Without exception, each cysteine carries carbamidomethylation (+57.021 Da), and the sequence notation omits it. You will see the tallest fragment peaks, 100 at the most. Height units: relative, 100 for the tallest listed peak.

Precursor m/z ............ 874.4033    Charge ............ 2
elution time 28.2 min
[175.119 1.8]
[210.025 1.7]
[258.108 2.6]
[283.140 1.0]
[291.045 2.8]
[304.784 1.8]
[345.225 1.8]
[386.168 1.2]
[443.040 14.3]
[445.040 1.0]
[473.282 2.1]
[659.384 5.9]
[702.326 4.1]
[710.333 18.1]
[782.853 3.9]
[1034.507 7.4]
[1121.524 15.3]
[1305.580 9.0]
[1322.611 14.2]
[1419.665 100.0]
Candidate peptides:
#1 EAGAPSNSCSQSVQAVR (99%)
Modifications: only the fixed ones; Chemical formula: C68H114N24O28S; Monoisotopic mass: 1746.7955 Da; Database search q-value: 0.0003; Order taken from the database: E1-G3, S6-N7, C9-Q11, S12-V13, A15-V16
Fragment assignments: y1 175.119; y3 345.225; y4 473.282; y6 659.384; y9 1034.507; y10 1121.524; y12 1322.611; y13 1419.665; y13++ 710.333; b3 258.108; y12-NH3 1305.580; int(PSNS) 386.168

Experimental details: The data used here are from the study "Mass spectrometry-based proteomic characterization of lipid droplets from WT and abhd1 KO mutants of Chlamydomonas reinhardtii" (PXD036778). Species of origin: Chlamydomonas reinhardtii. Digestion enzyme: trypsin. These spectra were measured on Q Exactive HF.